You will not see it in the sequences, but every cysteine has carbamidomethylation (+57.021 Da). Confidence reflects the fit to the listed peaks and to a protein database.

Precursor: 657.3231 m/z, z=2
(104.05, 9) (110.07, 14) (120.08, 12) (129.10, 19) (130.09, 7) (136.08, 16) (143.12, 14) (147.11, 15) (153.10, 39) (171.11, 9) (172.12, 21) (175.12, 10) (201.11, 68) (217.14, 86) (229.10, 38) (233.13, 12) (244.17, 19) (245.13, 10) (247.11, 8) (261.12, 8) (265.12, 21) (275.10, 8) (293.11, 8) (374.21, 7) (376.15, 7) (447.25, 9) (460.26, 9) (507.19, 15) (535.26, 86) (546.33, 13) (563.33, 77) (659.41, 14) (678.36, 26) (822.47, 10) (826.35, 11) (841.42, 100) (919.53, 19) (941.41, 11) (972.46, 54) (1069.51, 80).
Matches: {"MIPMYDYRPK": "99%"}
Theoretical neutral mass: 1312.6308 Da
Measured neutral mass: 1312.632 Da
Residues whose order the peaks leave open: M1-I2, Y7-R8
Peak identities: 104.05 (imm(M)) | 129.10 (y1-18) | 130.09 (y1-17) | 136.08 (imm(Y)) | 147.11 (y1) | 201.11 (internal PM-28) | 217.14 (a2) | 229.10 (internal PM) | 244.17 (y2) | 245.13 (b2) | 507.19 (internal PMYD) | 535.26 (y8^2) | 563.33 (y4) | 678.36 (y5) | 826.35 (internal PMYDYR) | 841.42 (y6) | 972.46 (y7) | 1069.51 (y8)

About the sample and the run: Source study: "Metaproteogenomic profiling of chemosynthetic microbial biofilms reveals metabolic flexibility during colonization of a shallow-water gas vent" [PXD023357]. Enzyme used for proteolysis: trypsin.